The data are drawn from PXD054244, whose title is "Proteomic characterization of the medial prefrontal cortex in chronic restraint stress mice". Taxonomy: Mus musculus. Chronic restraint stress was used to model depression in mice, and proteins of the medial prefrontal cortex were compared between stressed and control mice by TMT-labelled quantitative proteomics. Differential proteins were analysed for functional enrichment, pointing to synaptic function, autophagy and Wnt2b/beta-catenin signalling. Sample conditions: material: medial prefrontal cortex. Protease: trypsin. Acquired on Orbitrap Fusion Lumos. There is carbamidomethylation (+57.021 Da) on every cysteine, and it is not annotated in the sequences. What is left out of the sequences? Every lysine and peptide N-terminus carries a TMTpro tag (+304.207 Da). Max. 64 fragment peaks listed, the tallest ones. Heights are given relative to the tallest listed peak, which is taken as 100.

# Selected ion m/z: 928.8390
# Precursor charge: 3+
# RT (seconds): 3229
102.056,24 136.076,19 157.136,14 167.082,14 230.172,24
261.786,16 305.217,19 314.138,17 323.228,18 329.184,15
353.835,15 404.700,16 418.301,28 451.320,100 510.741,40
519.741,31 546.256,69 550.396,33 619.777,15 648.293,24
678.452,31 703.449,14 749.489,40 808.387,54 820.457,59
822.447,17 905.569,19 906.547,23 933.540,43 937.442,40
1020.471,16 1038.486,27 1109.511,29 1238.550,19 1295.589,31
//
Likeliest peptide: CEDVETAEGVALTVTGVAQVK
ID confidence: 99%
Chemical formula: C107[13C]14H204N26[15N]4O41S; Precursor error: +2.9 ppm; Intensity explained: 49%; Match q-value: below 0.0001; Protein: Flotillin-2 (Flot2, Q60634); Residues: 56-76; Measured neutral mass: 2783.495 Da
Peaks accounted for:
- 451.320: y(1)
- 808.387: b(4)
- 937.442: b(5)
- 749.489: y(4)
- 550.396: y(2)
- 1295.589: b(9)
- 678.452: y(3)
- 1109.511: b(7)
- 1038.486: b(6)
- 102.056: imm E
- 905.569: y(6)
- 1238.550: b(8)
- 305.217: tag ion
- 1020.471: b(6)-H2O
- 329.184: int(TGVA)